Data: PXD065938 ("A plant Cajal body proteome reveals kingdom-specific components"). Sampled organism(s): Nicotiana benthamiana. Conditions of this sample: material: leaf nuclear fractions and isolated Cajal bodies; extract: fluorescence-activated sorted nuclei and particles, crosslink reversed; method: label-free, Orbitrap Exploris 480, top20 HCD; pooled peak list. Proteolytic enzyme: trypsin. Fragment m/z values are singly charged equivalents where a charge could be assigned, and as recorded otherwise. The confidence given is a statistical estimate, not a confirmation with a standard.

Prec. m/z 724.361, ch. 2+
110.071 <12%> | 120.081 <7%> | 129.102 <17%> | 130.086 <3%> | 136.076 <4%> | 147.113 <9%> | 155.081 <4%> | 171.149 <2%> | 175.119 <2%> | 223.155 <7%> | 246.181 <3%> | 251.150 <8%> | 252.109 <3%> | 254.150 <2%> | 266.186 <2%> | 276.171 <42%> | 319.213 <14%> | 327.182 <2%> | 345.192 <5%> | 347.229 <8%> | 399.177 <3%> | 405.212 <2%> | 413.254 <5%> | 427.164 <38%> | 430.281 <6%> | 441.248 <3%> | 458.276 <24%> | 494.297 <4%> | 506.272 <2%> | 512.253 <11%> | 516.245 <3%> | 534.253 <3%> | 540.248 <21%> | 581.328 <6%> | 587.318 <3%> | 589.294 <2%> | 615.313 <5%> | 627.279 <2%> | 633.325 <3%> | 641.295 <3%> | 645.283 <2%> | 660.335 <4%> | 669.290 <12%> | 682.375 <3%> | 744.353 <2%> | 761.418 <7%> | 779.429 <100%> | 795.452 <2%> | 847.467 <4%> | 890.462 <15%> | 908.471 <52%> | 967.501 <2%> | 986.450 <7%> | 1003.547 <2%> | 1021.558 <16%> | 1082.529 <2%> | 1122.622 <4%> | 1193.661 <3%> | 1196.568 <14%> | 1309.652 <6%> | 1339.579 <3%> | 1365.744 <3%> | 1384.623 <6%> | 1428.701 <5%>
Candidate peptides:
1. KFC(+47.98)LEPTSFTVK [0.35]
2. another sequence or form [0.65]
Measured neutral mass: 1446.707 Da
Ions assigned:
120.081  F immonium
129.102  y1-H2O
130.086  y1-NH3
147.113  y1
246.181  y2
276.171  b2
347.229  y3
427.164  b3
494.297  y4
512.253  a4
534.253  internal PTSFT
540.248  b4
581.328  y5
633.325  internal PTSFTV
641.295  a5
669.290  b5
682.375  y6
761.418  y7-H2O
779.429  y7
890.462  y8-H2O
908.471  y8
1003.547  y9-H2O
1021.558  y9